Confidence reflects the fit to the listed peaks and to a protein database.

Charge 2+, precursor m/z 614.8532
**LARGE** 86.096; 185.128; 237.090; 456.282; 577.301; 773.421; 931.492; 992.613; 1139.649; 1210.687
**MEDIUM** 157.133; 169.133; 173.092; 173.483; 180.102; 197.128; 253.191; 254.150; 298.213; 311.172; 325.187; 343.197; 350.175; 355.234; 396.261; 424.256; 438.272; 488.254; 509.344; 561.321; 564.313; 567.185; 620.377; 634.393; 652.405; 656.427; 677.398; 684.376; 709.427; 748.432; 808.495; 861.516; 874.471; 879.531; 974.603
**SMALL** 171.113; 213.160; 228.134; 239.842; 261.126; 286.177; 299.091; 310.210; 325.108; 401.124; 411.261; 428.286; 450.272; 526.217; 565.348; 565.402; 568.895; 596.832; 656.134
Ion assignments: 773.421 = y8, 1139.649 = b12, 931.492 = y10, 992.613 = b11, 237.090 = y2, 456.282 = b5, 86.096 = immonium L/I, 185.128 = b2, 577.301 = y6, 157.133 = a2, 173.092 = y2-CH4SO, 652.405 = b7, 974.603 = b11-H2O, 861.516 = b10-H2O, 709.427 = b8, 298.213 = b3, 874.471 = y9, 879.531 = b10, 350.175 = y3, 424.256 = internal PVGGL, 438.272 = b5-H2O, 254.150 = internal PVG, 169.133 = internal PV-CO, 634.393 = b7-H2O, 748.432 = b9-H2O, 355.234 = b4, 197.128 = internal PV, 311.172 = internal PVGG, 428.286 = a5, 228.134 = internal GGL, 171.113 = internal LG, 261.126 = internal LM[Oxidation], 286.177 = y3-CH4SO
Leading candidate: ALLGTPVGGLLM[Oxidation]A
How sure: almost certain
Mods: oxidation on M12
Precursor mass error: +1.7 ppm
Share of listed intensity explained: 74%
From protein: Complex I assembly factor TIMMDC1, mitochondrial (TIMMDC1, Q9NPL8)
Residues: 196-208
Neutral mass: 1227.692 Da

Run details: The sample material stems from Homo sapiens. Protease treatment was omitted before the peptides were measured. Instrument | Orbitrap Fusion.